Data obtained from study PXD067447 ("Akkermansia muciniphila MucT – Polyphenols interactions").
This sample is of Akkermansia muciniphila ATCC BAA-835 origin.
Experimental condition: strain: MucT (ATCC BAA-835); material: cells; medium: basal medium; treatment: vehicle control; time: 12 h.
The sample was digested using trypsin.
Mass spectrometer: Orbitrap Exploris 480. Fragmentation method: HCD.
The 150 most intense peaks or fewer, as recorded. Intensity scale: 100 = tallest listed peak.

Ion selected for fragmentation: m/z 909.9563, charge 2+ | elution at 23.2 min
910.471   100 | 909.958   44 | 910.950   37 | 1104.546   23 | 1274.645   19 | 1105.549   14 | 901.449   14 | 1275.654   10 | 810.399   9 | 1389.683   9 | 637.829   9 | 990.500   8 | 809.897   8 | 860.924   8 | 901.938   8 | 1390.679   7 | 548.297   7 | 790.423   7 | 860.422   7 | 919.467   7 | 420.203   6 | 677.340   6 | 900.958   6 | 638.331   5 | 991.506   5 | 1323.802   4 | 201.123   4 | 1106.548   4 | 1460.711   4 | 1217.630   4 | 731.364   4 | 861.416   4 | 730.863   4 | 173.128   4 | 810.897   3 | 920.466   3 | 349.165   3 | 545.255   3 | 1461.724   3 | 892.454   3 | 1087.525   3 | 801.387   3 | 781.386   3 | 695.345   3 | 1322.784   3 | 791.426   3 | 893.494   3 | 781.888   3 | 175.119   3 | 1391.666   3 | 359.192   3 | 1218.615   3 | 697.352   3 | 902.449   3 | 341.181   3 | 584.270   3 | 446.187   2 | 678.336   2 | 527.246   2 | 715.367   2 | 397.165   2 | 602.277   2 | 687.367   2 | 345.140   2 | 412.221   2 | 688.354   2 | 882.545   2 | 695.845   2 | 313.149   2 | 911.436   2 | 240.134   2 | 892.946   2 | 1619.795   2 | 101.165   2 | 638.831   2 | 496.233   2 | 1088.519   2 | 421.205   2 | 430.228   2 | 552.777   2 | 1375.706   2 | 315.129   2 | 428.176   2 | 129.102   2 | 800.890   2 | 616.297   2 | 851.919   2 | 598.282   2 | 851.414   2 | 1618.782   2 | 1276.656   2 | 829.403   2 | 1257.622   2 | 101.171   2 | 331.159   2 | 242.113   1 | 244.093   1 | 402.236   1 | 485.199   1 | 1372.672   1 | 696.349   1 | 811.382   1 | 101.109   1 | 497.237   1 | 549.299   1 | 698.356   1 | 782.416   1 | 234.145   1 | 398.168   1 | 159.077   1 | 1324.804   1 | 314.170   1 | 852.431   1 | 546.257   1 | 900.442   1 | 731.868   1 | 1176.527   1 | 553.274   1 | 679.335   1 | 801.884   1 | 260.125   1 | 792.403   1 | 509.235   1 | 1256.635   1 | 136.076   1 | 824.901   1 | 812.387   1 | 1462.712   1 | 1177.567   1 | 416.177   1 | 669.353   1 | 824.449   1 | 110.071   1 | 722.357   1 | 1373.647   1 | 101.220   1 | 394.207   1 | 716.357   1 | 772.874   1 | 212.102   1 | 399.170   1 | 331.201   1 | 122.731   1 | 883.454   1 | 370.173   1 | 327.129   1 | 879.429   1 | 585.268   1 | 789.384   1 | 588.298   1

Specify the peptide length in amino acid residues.
17 amino acid residues.

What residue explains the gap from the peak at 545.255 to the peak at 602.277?
The spacing comes out at 57.022. That corresponds to glycine (G), residue mass 57.021.

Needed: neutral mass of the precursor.
The expression (m/z − 1.00728) × 2 evaluates to 1817.898 Da.

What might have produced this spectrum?
VTGTADGINAELEKAC(+71.04)R [90%]

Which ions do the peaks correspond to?
175.12,y1
349.17,y2
420.20,y3
548.30,y4
677.34,y5
790.42,y6
919.47,y7
990.50,y8
1104.55,y9
552.78,y9^2
1217.63,y10
1274.65,y11
637.83,y11^2
1389.68,y12
695.35,y12^2
1460.71,y13
730.86,y13^2
781.39,y14^2
1618.78,y15
809.90,y15^2
860.42,y16^2
201.12,b2
359.19,b4
430.23,b5
545.26,b6
602.28,b7
715.37,b8
829.40,b9
900.44,b10
1087.53,y9-NH3
1256.64,y11-H2O
1257.62,y11-NH3
772.87,y14-NH3^2
800.89,y15-H2O^2
801.39,y15-NH3^2
851.41,y16-H2O^2
240.13,b3-H2O
341.18,b4-H2O
412.22,b5-H2O
527.25,b6-H2O
584.27,b7-H2O
697.35,b8-H2O
173.13,a2
402.24,a5
687.37,a8
901.45,p-NH3^2
909.96,p^2
159.08,TG internal
242.11,TGT-H2O internal
244.09,ADG internal
260.13,TGT internal
314.17,AEL internal
315.13,NAE internal
331.16,TGTA internal
345.14,GTAD internal
421.21,y3 iso1
546.26,b6 iso1
549.30,y4 iso1
553.27,y9^2 iso1
638.33,y11^2 iso1
638.83,y11^2 iso2
695.85,y12^2 iso1
696.35,y12^2 iso2
698.36,b8-H2O iso1
731.36,y13^2 iso1
731.87,y13^2 iso2
781.89,y14^2 iso1
791.43,y6 iso1
801.88,y15-NH3^2 iso1
810.40,y15^2 iso1
810.90,y15^2 iso2
851.92,y16-H2O^2 iso1
860.92,y16^2 iso1
920.47,y7 iso1
991.51,y8 iso1
1105.55,y9 iso1
1106.55,y9 iso2
1275.65,y11 iso1
1276.66,y11 iso2
1390.68,y12 iso1
1461.72,y13 iso1
1619.80,y15 iso1

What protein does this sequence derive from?
succinate dehydrogenase (Amuc_0985, B2UQS9), residues 557 to 573.